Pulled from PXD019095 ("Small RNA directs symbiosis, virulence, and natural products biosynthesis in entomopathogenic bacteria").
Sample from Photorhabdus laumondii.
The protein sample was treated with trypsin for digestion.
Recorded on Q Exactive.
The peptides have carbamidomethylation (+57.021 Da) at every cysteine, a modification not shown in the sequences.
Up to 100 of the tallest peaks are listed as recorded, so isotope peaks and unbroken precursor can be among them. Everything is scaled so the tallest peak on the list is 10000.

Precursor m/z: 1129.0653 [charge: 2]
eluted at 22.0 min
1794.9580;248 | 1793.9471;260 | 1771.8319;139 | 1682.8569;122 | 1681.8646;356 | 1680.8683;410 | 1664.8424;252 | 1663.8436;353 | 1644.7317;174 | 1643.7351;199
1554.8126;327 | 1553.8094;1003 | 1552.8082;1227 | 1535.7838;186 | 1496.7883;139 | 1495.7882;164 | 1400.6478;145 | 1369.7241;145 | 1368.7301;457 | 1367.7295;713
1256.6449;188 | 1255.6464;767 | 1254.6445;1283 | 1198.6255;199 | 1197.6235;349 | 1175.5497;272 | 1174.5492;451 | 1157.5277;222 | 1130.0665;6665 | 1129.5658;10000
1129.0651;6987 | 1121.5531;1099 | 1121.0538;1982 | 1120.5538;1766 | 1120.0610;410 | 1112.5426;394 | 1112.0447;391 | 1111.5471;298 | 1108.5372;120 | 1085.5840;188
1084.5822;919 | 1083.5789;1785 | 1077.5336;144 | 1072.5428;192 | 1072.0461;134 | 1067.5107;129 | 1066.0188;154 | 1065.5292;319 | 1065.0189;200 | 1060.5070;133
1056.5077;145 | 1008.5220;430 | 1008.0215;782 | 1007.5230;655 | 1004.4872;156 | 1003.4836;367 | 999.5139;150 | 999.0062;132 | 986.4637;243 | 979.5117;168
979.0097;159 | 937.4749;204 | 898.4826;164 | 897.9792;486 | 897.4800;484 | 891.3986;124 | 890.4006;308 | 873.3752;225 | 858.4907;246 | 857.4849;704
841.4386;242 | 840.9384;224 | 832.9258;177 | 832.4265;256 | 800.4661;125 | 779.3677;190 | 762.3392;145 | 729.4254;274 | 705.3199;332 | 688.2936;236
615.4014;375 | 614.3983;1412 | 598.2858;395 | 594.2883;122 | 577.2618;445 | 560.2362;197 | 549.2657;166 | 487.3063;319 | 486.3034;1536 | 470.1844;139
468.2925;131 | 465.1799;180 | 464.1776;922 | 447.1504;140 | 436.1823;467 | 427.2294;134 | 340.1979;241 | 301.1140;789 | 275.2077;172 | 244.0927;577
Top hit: NEGYLQGQLGNPEGADKPNKK 0.99
Chemical formula: C96H153N29O34
Calculated mass: 2256.1135 Da
Intensity explained: 96%
Cleavages seen: 17 of 20
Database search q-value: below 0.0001
Stretches of unproven order: P12-E13, P18-N19
Labelled peaks: 1129.5658 (p 2+ M+1), 1129.0651 (p 2+), 1130.0665 (p 2+ M+2), 1121.0538 (p-NH3 2+ M+1), 1083.5789 (y10), 1120.5538 (p-NH3 2+), 486.3034 (y4), 614.3983 (y5), 1254.6445 (y12), 1552.8082 (y15), 1121.5531 (p-NH3 2+ M+2), 1553.8094 (y15 M+1), 464.1776 (b4), 1084.5822 (y10 M+1), 301.1140 (b3), 1008.0215 (y19 2+ M+1), 1255.6464 (y12 M+1), 1367.7295 (y13), 857.4849 (y8), 1007.5230 (y19 2+), 244.0927 (b2), 897.9792 (y17 2+ M+1), 897.4800 (y17 2+), 436.1823 (a4), 1368.7301 (y13 M+1), 1174.5492 (b11), 577.2618 (b5), 1008.5220 (y19 2+ M+2), 1120.0610 (p-H2O 2+), 1680.8683 (y16), 598.2858 (internal PEGADK), 615.4014 (y5 M+1), 1003.4836 (b9), 1681.8646 (y16 M+1), 1663.8436 (y16-NH3), 1197.6235 (y11), 705.3199 (b6), 1554.8126 (y15 M+2), 487.3063 (y4 M+1), 890.4006 (b8), 729.4254 (y6), 1175.5497 (b11 M+1), 1793.9471 (y17), 832.4265 (y16-NH3 2+), 1664.8424 (y16-NH3 M+1), 1794.9580 (y17 M+1), 858.4907 (y8 M+1), 986.4637 (b9-NH3), 841.4386 (y16 2+ M+1), 340.1979 (internal KPN), 688.2936 (b6-NH3), 873.3752 (b8-NH3), 840.9384 (y16 2+), 1157.5277 (b11-NH3), 1198.6255 (y11 M+1), 1643.7351 (b16), 560.2362 (b5-NH3), 1072.5428 (y20 2+ M+1), 1085.5840 (y10 M+2), 1256.6449 (y12 M+2), 1535.7838 (y15-NH3), 465.1799 (b4 M+1), 832.9258 (y16-NH3 2+ M+1), 1644.7317 (b16 M+1), 275.2077 (y2), 979.5117 (y18 2+ M+1), 549.2657 (a5), 898.4826 (y17 2+ M+2), 1495.7882 (y14), 979.0097 (y18 2+), 1004.4872 (b9 M+1), 999.5139 (y19-NH3 2+ M+1), 1400.6478 (b13), 1369.7241 (y13 M+2), 762.3392 (b7), 447.1504 (b4-NH3), 1771.8319 (b17), 1496.7883 (y14 M+1), 470.1844 (internal PEGAD), 1072.0461 (y20 2+), 427.2294 (internal LQGQ), 1060.5070 (b10), 999.0062 (y19-NH3 2+), 468.2925 (y4-H2O), 800.4661 (y7), 891.3986 (b8 M+1), 1682.8569 (y16 M+2)